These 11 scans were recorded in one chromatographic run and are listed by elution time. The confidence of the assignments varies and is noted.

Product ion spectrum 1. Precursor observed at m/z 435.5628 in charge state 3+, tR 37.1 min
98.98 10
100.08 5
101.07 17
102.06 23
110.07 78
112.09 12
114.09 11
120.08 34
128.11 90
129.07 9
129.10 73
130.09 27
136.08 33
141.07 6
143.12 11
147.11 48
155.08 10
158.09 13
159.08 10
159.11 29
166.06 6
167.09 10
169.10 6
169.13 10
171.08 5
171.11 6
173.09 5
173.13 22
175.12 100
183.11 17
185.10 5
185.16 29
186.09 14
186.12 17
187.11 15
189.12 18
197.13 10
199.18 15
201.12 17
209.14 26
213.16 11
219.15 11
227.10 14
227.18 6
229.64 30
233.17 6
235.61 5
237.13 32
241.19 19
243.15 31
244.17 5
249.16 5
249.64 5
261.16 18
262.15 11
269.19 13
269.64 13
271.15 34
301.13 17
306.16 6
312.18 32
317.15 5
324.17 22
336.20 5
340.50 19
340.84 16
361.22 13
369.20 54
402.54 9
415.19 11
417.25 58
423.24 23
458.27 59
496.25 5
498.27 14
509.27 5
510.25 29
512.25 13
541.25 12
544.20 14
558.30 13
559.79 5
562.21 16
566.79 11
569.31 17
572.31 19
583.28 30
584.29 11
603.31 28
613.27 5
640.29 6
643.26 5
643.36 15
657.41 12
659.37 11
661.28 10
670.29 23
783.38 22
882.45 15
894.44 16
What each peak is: 175.12 [y1 +R], 369.20 [y2 +H[Carbamidomethyl]], 185.10 [y2(2+)], 541.25 [y4 +GD], 670.29 [y5 +E], 783.38 [y6 +I], 882.45 [y7 +V], 510.25 [y8(2+) +H], 340.50 [y8(3+)], 559.79 [y9(2+) +V], 603.31 [y10(2+) +S], 402.54 [y10(3+)], 187.11 [b2 +VS], 423.24 [b4 +VH], 158.09 [y1-17], 169.10 [b2-18], 159.11 [a2], 306.16 [int(SVH-18)], 324.17 [int(SVH)], 102.06 [Imm-E], 110.07 [Imm-H], 112.09 [Imm-R-17]
Match: VSVHVIEGDH[Carbamidomethyl]R
Certainty: likely

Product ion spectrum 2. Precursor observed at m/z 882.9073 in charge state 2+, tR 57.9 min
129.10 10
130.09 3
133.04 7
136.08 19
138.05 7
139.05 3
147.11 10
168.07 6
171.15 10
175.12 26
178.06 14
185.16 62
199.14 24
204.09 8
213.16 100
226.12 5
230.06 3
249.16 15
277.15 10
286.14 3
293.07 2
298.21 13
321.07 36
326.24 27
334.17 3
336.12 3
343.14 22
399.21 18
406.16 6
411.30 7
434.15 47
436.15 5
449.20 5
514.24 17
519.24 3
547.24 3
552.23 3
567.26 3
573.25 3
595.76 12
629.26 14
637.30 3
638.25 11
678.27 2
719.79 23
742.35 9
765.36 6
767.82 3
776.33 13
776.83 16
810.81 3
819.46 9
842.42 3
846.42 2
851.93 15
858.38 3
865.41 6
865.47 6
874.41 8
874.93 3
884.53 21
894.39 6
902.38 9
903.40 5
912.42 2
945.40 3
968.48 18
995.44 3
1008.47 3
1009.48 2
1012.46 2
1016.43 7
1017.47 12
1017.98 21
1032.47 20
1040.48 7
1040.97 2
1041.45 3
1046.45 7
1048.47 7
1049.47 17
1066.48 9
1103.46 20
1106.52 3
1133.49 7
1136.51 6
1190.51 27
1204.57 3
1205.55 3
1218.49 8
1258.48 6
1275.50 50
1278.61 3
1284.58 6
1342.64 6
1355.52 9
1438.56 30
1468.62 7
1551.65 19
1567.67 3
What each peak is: 175.12 [y1 +R], 399.21 [y3 +SH], 514.24 [y4 +D], 629.26 [y5 +D], 742.35 [y6 +L], 902.38 [y7 +C[Carbamidomethyl]], 1016.43 [y8 +N], 1103.46 [y9 +S], 552.23 [y9(2+)], 1218.49 [y10 +D], 1275.50 [y11 +G], 638.25 [y11(2+)], 1438.56 [y12 +Y], 719.79 [y12(2+)], 1551.65 [y13 +L], 776.33 [y13(2+)], 213.16 [b2 +IV], 326.24 [b3 +L], 1258.48 [y11-17], 767.82 [y13-17(2+)], 185.16 [a2], 249.16 [int(LY-28)], 277.15 [int(LY)], 334.17 [int(LYG)], 336.12 [int(YGD)], 449.20 [int(LYGD)], 133.04 [Imm-C(cam)], 136.08 [Imm-Y], 776.83 [y13(2+) M+1]
Match: IVLYGDSNC[Carbamidomethyl]LDDSHR via the M+1 peak
Certainty: confident
Mods: carbamidomethylation on C9 | From protein: Membrane-bound transcription factor site-1 protease (MBTPS1, Q14703)

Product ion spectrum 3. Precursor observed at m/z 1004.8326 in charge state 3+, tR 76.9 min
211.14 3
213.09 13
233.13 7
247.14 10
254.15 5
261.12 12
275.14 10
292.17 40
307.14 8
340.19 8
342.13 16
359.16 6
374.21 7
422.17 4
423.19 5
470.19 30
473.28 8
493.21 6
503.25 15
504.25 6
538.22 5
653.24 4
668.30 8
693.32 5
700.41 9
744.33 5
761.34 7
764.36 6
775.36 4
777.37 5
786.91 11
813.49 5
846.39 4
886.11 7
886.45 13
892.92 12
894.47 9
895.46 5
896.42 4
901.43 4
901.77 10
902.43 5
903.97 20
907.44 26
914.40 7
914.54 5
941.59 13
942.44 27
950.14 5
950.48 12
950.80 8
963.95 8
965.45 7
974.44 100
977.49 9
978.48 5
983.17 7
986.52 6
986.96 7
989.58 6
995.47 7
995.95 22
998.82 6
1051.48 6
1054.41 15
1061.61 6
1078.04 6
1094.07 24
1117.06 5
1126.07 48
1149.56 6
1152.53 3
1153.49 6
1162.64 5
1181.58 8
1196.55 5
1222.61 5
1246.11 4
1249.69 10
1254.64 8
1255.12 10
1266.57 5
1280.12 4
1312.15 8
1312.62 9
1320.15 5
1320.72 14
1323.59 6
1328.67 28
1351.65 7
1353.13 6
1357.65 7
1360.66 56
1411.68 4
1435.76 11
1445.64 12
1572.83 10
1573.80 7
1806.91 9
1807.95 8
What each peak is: 473.28 [y4], 700.41 [y6 +NI], 813.49 [y7 +I], 914.54 [y8 +T], 1061.61 [y9 +F], 1162.64 [y10 +T], 1249.69 [y11 +S], 1320.72 [y12 +A], 1435.76 [y13 +D], 1572.83 [y14 +H], 786.91 [y14(2+)], 1806.91 [y16 +PH], 903.97 [y16(2+)], 977.49 [y17(2+) +M[Oxidation]], 1126.07 [y20(2+) +PSL], 1254.64 [y22(2+) +EQ], 1312.15 [y23(2+) +D], 1360.66 [y24(2+) +P], 907.44 [y24(3+)], 950.14 [y25(3+) +K], 292.17 [b2 +YK], 504.25 [b4 +PD], 761.34 [b6 +EQ], 846.39 [b14(2+)], 895.46 [y16-17(2+)], 1094.07 [y20-64(2+)], 1117.06 [y20-18(2+)], 1181.58 [y21-17(2+)], 1246.11 [y22-17(2+)], 1328.67 [y24-64(2+)], 1351.65 [y24-18(2+)], 275.14 [b2-17], 744.33 [b6-17], 1353.13 [b24-18(2+)], 983.17 [parent-64(3+)], 998.82 [parent-17(3+)], 342.13 [int(PDE)], 470.19 [int(PDEQ)], 950.48 [y25(3+) M+1]
Match: YKPDEQPSLM[Oxidation]PHHDASTFTINIALNR via the M+1 peak
Certainty: confident
Mods: oxidation on M10 | From protein: Procollagen-lysine,2-oxoglutarate 5-dioxygenase 1 (PLOD1, Q02809)

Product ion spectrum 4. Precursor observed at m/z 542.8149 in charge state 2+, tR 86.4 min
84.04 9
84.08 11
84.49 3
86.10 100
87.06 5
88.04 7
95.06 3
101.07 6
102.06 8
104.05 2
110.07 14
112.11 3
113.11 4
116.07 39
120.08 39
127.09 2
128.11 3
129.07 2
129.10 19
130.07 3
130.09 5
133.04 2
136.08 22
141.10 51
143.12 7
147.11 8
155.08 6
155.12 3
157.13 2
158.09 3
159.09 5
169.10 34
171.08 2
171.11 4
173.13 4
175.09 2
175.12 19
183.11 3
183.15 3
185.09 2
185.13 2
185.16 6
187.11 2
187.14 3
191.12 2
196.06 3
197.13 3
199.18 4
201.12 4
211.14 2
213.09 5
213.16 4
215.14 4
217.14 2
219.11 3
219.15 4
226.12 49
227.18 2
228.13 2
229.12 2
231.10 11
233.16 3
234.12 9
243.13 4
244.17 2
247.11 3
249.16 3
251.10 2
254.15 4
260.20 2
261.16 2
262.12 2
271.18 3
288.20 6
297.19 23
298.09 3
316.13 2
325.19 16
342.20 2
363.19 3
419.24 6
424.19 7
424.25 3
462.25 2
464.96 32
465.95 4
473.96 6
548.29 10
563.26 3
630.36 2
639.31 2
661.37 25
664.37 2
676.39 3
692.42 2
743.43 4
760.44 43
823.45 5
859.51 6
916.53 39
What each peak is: 175.12 [y1 +R], 288.20 [y2 +I], 419.24 [y3 +M], 548.29 [y4 +E], 661.37 [y5 +L], 760.44 [y6 +V], 859.51 [y7 +V], 916.53 [y8 +G], 169.10 [b2 +[Delta:H(2)C(2)]-AA], 226.12 [b3 +G], 325.19 [b4 +V], 424.25 [b5 +V], 158.09 [y1-17], 271.18 [y2-17], 141.10 [a2], 297.19 [a4], 101.07 [int(AG-28)], 129.07 [int(AG)], 185.16 [int(VL-28)], 213.16 [int(VL)], 215.14 [int(LE-28)], 228.13 [int(AGV)], 243.13 [int(LE)], 342.20 [int(VLE)], 84.04 [Imm-E-18], 86.10 [Imm-L/I], 102.06 [Imm-E], 104.05 [Imm-M]
Match: [Delta:H(2)C(2)]-AAGVVLEMIR
Certainty: probable
Mods: an acetaldehyde adduct on the N-terminus | From protein: RuvB-like 2 (RUVBL2, Q9Y230)

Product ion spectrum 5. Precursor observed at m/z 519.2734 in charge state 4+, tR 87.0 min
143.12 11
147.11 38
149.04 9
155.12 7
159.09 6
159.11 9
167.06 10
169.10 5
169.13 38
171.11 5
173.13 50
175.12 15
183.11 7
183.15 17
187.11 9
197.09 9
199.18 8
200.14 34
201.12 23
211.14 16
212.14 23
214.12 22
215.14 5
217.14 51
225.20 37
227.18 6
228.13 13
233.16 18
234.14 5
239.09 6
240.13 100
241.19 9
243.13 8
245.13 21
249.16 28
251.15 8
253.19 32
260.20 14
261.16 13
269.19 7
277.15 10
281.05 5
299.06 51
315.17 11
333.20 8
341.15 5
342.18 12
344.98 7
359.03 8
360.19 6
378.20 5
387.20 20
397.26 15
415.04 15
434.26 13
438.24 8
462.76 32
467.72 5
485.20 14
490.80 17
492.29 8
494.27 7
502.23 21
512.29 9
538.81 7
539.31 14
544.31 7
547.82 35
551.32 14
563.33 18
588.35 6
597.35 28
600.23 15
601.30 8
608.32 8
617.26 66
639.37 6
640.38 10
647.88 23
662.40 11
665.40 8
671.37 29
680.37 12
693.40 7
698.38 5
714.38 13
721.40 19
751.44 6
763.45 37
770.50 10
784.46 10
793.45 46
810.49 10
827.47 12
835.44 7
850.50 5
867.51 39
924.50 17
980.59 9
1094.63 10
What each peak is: 147.11 [y1 +K], 260.20 [y2 +I], 397.26 [y3 +H], 512.29 [y4 +D], 640.38 [y5 +K], 810.49 [y7 +GL], 867.51 [y8 +G], 434.26 [y8(2+)], 980.59 [y9 +L], 490.80 [y9(2+)], 1094.63 [y10 +N], 547.82 [y10(2+)], 597.35 [y11(2+) +V], 647.88 [y12(2+) +T], 240.13 [b2 +[Delta:H(2)C(2)]-VN], 387.20 [b3 +F], 502.23 [b4 +D], 617.26 [b5 +D], 494.27 [y4-18], 538.81 [y10-18(2+)], 539.31 [y10-17(2+)], 588.35 [y11-18(2+)], 485.20 [b4-17], 600.23 [b5-17], 212.14 [a2], 228.13 [int(LGG)], 315.17 [int(TVN)], 342.18 [int(NLGG)]
Match: [Delta:H(2)C(2)]-VNFDDYTVNLGGLKDHIK
Certainty: probable
Mods: an acetaldehyde adduct on the N-terminus | From protein: Glutamine--fructose-6-phosphate aminotransferase [isomerizing] 1 (GFPT1, Q06210)

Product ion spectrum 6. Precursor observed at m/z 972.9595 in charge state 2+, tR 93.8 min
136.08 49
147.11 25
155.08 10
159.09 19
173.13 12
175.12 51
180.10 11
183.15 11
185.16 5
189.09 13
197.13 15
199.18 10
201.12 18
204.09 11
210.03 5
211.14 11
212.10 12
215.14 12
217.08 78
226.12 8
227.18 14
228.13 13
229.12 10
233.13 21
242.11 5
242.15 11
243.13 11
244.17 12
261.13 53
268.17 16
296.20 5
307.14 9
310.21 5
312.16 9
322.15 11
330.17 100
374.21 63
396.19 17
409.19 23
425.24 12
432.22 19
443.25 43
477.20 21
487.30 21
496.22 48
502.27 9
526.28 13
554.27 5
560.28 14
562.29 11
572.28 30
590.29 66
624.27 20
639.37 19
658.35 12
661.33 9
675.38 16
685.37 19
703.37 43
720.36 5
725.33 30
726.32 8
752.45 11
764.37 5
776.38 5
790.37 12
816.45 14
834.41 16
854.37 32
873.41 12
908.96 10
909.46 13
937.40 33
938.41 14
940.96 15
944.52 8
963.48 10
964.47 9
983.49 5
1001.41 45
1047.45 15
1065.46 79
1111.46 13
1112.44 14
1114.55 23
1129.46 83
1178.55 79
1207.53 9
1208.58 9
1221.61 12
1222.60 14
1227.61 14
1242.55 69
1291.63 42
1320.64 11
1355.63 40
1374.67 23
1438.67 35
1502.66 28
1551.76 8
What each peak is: 175.12 [y1 +R], 1001.41 [y8], 1129.46 [y9 +Q], 1242.55 [y10 +I], 1355.63 [y11 +I], 1502.66 [y12 +M[Oxidation]], 217.08 [b2 +SE], 330.17 [b3 +L], 443.25 [b4 +L], 590.29 [b5 +M[Oxidation]], 703.37 [b6 +I], 816.45 [b7 +I], 944.52 [b8 +Q], 1112.44 [y9-17], 1438.67 [y12-64], 1551.76 [y13-64], 312.16 [b3-18], 425.24 [b4-18], 526.28 [b5-64], 572.28 [b5-18], 639.37 [b6-64], 685.37 [b6-18], 752.45 [b7-64], 189.09 [a2], 562.29 [a5], 940.96 [parent-64(2+)], 374.21 [int(LLM[Oxidation])], 487.30 [int(LLM[Oxidation]I)], 502.27 [int(M[Oxidation]IIQ)]
Match: SELLM[Oxidation]IIQM[Dioxidation]ETQSSMR
Certainty: possible
Next best: SELLM[Oxidation]IIQMETQSSM[Dioxidation]R (unlikely)
From protein: Importin-5 (IPO5, O00410)

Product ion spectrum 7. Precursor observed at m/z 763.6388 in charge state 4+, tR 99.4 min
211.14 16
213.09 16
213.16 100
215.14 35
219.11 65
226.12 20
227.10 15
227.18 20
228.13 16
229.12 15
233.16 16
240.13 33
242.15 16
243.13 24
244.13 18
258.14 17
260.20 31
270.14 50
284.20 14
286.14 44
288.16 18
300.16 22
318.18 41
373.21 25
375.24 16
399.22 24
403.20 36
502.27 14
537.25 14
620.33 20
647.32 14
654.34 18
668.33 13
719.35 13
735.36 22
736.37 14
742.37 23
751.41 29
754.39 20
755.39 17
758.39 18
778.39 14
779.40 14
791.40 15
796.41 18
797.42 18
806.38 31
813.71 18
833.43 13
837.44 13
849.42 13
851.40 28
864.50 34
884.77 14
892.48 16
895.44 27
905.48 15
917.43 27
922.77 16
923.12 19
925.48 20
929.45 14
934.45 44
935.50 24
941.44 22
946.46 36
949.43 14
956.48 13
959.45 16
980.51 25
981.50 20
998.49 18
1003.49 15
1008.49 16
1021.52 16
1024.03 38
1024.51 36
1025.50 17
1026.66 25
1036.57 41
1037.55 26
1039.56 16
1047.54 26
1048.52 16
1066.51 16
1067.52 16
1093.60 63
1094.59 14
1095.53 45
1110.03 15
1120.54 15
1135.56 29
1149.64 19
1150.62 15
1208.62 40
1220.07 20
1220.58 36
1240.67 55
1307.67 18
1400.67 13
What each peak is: 620.33 [y5], 735.36 [y6 +D], 806.38 [y7 +A], 934.45 [y8 +Q], 1047.54 [y9 +I], 719.35 [y12(2+) +FDQ], 941.44 [y16(2+)], 1066.51 [y18(2+) +HL], 1110.03 [y19(2+) +S], 1220.07 [y21(2+) +GY], 813.71 [y21(3+)], 851.40 [y22(3+) +L], 922.77 [y24(3+) +DV], 946.46 [y25(3+) +A], 213.16 [b2 +VL], 284.20 [b3 +A], 399.22 [b4 +D], 258.14 [y2-18], 917.43 [y8-17], 1037.55 [b10-18], 1150.62 [b11-18], 286.14 [int(ADV)], 300.16 [int(LAD)], 1220.58 [y21(2+) M+1]
Match: VLADVLGYSHLSLEDFDQIQADKESEK via the M+2 peak
Certainty: confident
Mods: none | From protein: Metastasis-associated in colon cancer protein 1 (MACC1, Q6ZN28)

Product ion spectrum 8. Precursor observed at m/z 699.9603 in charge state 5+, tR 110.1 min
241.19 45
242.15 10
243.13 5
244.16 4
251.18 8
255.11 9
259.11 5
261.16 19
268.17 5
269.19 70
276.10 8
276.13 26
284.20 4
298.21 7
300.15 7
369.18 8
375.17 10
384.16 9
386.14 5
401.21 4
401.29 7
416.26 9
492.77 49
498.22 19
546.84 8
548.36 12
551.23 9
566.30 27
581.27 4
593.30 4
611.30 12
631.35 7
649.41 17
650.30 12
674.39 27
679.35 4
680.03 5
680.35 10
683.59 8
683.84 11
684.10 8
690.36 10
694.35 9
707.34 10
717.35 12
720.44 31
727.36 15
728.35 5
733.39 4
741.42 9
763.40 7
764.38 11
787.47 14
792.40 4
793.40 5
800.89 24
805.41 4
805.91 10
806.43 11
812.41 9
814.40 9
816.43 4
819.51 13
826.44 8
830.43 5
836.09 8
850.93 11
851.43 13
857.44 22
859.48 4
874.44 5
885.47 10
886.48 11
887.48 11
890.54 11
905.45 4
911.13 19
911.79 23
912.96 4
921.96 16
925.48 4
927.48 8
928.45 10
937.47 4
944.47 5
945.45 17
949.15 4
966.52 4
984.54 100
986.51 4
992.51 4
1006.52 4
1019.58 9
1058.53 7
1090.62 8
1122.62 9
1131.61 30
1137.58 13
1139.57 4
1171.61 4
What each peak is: 401.29 [y3 +LIR], 548.36 [y4 +F], 649.41 [y5 +T], 720.44 [y6 +A], 819.51 [y7 +V], 890.54 [y8 +A], 1019.58 [y9 +E], 1090.62 [y10 +A], 836.09 [y23(3+)], 911.13 [y25(3+) +PQ], 276.13 [b2 +FQ], 551.23 [b4 +M[Oxidation]Q], 650.30 [b5 +V], 259.11 [b2-17]
Match: FQM[Oxidation]QVLPQC[Carbamidomethyl]GHAVHEDAPDKVAEAVATFLIR via the M+2 peak
Certainty: probable
Mods: oxidation on M3 and carbamidomethylation on C9 | From protein: Protein phosphatase methylesterase 1 (PPME1, Q9Y570)

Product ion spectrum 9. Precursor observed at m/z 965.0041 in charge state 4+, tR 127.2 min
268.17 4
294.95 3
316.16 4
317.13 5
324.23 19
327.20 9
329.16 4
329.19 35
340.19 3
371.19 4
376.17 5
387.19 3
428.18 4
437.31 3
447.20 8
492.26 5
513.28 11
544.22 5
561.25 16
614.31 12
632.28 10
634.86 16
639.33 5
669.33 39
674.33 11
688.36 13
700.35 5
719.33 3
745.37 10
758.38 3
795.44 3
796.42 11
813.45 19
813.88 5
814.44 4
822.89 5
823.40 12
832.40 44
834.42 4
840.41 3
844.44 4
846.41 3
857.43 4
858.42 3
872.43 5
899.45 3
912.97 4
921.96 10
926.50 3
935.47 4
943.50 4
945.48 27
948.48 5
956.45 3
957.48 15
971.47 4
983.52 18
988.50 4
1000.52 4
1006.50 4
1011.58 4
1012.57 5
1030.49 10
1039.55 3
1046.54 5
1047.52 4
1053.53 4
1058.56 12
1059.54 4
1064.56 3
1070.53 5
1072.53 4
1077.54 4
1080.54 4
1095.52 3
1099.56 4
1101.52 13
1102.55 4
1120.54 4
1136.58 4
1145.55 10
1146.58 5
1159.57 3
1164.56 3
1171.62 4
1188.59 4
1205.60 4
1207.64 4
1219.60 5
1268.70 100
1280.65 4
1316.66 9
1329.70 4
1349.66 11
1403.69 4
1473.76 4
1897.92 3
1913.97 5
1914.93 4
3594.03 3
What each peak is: 329.19 [y3 +GPR], 669.33 [y6 +PQD], 832.40 [y7 +Y], 945.48 [y8 +L], 1058.56 [y9 +L], 1268.70 [y11 +PL], 634.86 [y11(2+)], 371.19 [b3 +QLE], 813.45 [b7], 1039.55 [b9 +PE], 758.38 [b13(2+)], 822.89 [b14(2+) +E], 872.43 [b15(2+) +V], 921.96 [b16(2+) +V], 1913.97 [b17 +A], 957.48 [b17(2+)], 795.44 [b7-18], 796.42 [b7-17], 813.88 [b14-18(2+)], 912.97 [b16-18(2+)], 948.48 [b17-18(2+)], 1070.53 [b19-18(2+)], 268.17 [int(VAP)], 316.16 [int(APF)], 317.13 [int(MAN)], 324.23 [int(IPL)], 340.19 [int(IPE)], 376.17 [int(PFM)], 437.31 [int(IPLL)], 447.20 [int(APFM)], 561.25 [int(PFMAN)], 674.33 [int(PFMANI)], 823.40 [b14(2+) M+1]
Match: QLESNKIPELDM[Oxidation]TEVVAPFMANIPLLLYPQDGPR via the M+2 peak
Certainty: likely
Next best: QLESNKIPELDM[Oxidation]TEVVAPFMAN[Deamidated]IPLLLYPQDGPR via the M+1 peak (unlikely)
From protein: Prosaposin (PSAP, P07602)

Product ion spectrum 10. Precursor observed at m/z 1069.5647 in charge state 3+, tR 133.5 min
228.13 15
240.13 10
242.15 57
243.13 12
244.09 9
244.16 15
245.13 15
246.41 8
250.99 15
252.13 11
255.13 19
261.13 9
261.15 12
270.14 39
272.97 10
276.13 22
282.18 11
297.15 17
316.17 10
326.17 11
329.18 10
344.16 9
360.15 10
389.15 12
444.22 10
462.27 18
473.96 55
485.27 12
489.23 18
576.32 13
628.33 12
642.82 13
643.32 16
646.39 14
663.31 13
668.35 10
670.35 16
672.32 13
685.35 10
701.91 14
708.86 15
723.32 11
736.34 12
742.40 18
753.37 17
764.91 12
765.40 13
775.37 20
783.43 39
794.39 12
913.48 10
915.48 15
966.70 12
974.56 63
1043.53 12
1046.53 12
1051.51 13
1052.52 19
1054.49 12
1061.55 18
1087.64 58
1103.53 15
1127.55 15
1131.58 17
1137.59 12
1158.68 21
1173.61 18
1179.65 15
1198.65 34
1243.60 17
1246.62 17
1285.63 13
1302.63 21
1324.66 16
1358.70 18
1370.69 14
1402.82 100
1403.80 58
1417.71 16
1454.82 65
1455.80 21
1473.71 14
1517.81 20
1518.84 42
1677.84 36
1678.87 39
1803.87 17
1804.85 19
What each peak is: 462.27 [y4], 646.39 [y6 +AL], 974.56 [y9 +NTL], 1087.64 [y10 +I], 1158.68 [y11 +A], 1402.82 [y13 +PF], 701.91 [y13(2+)], 1517.81 [y14 +D], 1677.84 [y15 +C[Carbamidomethyl]], 670.35 [b6], 783.43 [b7 +L], 1302.63 [b12], 764.91 [b14(2+) +IL], 1803.87 [b16 +C[Carbamidomethyl]D], 297.15 [b3-17], 1137.59 [b11-18], 1285.63 [b12-17], 642.82 [b12-18(2+)], 1051.51 [b19-17(2+)], 316.17 [int(PFA)], 329.18 [int(INT)], 360.15 [int(DPF)], 389.15 [int(LC[Carbamidomethyl]D)], 643.32 [b12-18(2+) M+1]
Match: KGQEQVLGDLSM[Oxidation]ILC[Carbamidomethyl]DPFAINTLALSTVR via the M+1 peak
Certainty: probable
Mods: oxidation on M12 and carbamidomethylation on C15 | From protein: Negative elongation factor B (NELFB, Q8WX92)

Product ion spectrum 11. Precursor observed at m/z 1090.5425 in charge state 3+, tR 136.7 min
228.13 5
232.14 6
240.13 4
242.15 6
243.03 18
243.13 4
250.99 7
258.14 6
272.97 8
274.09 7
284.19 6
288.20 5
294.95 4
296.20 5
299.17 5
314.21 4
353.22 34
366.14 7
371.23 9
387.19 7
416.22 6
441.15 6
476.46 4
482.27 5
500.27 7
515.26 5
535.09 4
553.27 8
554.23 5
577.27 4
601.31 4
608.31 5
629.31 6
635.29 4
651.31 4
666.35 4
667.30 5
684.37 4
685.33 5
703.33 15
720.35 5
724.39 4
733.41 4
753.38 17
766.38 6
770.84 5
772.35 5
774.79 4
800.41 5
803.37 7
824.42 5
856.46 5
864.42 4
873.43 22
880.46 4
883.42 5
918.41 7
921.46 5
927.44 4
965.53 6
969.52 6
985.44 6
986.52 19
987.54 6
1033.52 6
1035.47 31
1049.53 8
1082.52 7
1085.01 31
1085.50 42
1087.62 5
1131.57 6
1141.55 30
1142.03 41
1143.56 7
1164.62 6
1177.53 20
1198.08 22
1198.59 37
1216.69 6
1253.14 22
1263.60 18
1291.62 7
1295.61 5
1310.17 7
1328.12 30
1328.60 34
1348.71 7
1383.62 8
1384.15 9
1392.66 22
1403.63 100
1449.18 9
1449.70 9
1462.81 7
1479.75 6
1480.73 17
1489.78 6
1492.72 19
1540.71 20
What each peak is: 577.27 [y4], 803.37 [y6 +PE], 1177.53 [y9 +PYN], 1403.63 [y11 +PE], 770.84 [y12(2+) +H], 1035.47 [y17(2+)], 1085.01 [y18(2+) +V], 1141.55 [y19(2+) +L], 1198.08 [y20(2+) +L], 1263.60 [y21(2+) +M], 1328.12 [y22(2+) +E], 1392.66 [y23(2+) +E], 1449.18 [y24(2+) +L], 1492.72 [y25(2+) +S], 284.19 [b3 +LGI], 371.23 [b4 +S], 873.43 [b8], 986.52 [b9 +L], 1383.62 [y23-18(2+)], 1384.15 [y23-17(2+)], 353.22 [b4-18], 724.39 [b7-18], 240.13 [int(GIS-18)], 243.13 [int(LE)], 258.14 [int(GIS)], 296.20 [int(ISL-18)], 314.21 [int(ISL)], 1198.59 [y20(2+) M+1]
Match: LGISLEEMLLVTEDALHPEPYNPEEIC[Carbamidomethyl]R via the M+2 peak
Certainty: confident
Mods: carbamidomethylation on C27 | From protein: N-acetylgalactosamine kinase (GALK2, Q01415)

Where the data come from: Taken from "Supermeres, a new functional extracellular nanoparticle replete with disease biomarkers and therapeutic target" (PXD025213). The biological source of the sample is Homo sapiens. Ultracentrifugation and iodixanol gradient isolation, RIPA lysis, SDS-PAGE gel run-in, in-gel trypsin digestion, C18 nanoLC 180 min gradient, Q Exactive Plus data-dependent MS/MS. Protease: trypsin. Instrument: Q Exactive Plus; fragmentation: HCD.